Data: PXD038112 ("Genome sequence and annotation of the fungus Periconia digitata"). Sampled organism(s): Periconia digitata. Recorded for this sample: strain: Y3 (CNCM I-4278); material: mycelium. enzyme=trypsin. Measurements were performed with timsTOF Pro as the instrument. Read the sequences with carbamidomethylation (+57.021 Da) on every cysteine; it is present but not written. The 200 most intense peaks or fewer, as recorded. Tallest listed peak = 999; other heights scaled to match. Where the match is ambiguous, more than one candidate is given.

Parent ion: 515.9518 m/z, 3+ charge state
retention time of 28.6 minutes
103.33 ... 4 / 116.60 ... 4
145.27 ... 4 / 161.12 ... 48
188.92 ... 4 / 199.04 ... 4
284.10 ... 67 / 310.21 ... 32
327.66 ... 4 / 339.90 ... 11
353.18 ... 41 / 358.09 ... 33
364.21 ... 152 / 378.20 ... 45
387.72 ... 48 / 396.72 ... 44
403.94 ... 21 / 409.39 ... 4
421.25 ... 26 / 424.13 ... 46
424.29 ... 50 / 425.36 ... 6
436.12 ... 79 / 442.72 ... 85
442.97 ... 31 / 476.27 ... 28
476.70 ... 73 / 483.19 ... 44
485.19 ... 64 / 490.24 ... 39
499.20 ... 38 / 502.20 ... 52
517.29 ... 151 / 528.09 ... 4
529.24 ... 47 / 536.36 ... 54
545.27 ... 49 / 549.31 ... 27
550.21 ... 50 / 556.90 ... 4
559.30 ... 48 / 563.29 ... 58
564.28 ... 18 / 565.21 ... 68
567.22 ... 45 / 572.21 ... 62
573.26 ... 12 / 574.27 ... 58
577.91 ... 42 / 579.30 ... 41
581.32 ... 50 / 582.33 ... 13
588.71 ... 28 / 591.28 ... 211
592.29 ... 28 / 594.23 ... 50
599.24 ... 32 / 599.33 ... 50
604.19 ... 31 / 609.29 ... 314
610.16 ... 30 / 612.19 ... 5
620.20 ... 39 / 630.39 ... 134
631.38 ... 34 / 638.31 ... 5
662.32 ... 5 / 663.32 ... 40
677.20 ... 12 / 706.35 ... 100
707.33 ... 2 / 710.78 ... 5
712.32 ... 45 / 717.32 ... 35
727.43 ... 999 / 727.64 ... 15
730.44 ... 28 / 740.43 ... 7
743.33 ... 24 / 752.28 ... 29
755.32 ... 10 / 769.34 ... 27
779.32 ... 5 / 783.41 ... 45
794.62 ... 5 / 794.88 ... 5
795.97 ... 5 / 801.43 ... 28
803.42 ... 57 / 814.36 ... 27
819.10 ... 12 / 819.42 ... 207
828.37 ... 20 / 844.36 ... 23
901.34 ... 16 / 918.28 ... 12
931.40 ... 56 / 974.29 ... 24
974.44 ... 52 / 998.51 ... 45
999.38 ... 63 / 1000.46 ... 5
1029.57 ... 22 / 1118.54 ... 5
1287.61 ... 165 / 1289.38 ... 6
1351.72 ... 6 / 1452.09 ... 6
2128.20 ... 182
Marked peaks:
353.18,b3-18
364.21,y7^2
490.24,b4-18
581.32,internal-PLLGAE
582.33,internal-PLLGAE M+1
591.28,b5-18
592.29,b5-18 M+1
609.29,b5
630.39,y6
706.35,b6
727.43,y7
801.43,b7-18
819.42,b7
1029.57,b9
Shortlist: {"ELQHTPIPLLGAEK": 0.90}
Modified residues: none
Chemical formula: C70H116N18O21
Theoretical neutral mass: 1544.8562 Da
Matched intensity: 42%
Cleavages seen: 5 of 13
Species: Periconia digitata
Observed mass: 1544.834 Da
Order not fixed by the main ion series: E1-T5, L10-K14